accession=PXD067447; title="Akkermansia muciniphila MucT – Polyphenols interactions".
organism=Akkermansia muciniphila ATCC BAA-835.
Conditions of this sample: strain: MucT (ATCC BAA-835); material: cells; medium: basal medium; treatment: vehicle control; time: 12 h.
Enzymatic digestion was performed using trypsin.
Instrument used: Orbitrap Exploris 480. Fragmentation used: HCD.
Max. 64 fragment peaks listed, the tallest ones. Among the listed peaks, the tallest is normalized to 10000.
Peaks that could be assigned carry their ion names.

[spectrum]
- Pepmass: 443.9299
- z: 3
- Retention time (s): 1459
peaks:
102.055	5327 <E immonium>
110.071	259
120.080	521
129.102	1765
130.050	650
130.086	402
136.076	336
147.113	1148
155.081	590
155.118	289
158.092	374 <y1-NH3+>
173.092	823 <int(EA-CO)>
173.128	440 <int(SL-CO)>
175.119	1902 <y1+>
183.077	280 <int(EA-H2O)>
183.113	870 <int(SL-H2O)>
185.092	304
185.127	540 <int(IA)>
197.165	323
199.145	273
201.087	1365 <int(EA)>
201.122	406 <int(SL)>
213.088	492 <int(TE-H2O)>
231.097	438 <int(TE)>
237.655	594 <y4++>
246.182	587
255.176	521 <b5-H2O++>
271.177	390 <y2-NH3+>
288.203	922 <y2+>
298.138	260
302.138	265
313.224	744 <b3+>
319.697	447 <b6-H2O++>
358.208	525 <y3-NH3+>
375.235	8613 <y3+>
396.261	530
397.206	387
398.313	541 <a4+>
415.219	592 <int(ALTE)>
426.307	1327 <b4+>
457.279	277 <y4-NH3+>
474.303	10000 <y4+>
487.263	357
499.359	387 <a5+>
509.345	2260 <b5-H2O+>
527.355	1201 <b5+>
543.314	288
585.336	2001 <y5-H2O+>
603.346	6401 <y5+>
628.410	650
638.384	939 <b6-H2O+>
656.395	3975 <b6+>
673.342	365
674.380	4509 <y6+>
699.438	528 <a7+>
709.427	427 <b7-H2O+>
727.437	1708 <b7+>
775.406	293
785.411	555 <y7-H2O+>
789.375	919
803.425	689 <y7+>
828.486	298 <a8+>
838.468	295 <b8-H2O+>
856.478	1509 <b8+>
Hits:
1. KIALTEAEVSLR, very high, 99%
Elemental formula: C58H104N16O19 | Backbone bonds with an ion: 9 of 11 | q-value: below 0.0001 | Measured neutral mass: 1328.768 Da